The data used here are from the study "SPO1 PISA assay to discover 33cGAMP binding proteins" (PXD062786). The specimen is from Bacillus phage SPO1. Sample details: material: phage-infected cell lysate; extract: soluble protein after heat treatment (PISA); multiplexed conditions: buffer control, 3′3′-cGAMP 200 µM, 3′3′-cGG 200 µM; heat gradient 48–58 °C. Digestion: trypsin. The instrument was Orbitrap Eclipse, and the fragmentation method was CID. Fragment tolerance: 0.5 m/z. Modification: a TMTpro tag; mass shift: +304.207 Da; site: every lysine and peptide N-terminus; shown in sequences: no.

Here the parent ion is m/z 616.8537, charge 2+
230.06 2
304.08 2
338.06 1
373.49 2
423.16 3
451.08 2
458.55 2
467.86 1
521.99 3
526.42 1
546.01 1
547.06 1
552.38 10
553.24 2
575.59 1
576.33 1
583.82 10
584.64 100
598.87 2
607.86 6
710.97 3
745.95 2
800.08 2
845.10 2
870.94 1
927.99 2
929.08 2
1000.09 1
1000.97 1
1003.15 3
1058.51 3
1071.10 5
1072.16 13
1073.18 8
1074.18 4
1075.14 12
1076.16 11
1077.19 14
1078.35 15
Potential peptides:
1. GANQAVAAAR 90%
PTMs: only the fixed ones
Elemental formula: C45[13C]7H90N16[15N]2O16
Backbone bonds with an ion: 3 of 9
Observed mass: 1231.693 Da
Residues the ladder does not order: G1-A2, N3-V6
Identified fragments:
230.06 2 ?
304.08 2 ?
338.06 1 ?
373.49 2 ?
423.16 3 ?
451.08 2 ?
458.55 2 ?
467.86 1 ?
521.99 3 ?
526.42 1 ?
546.01 1 ?
547.06 1 ?
552.38 10 ?
553.24 2 ?
575.59 1 ?
576.33 1 ?
583.82 10 ?
584.64 100 ?
598.87 2 ?
607.86 6 ?
710.97 3 ?
745.95 2 ?
800.08 2 y8
845.10 2 b6
870.94 1 ?
927.99 2 ?
929.08 2 ?
1000.09 1 ?
1000.97 1 ?
1003.15 3 ?
1058.51 3 b9
1071.10 5 ?
1072.16 13 ?
1073.18 8 ?
1074.18 4 ?
1075.14 12 ?
1076.16 11 ?
1077.19 14 ?
1078.35 15 ?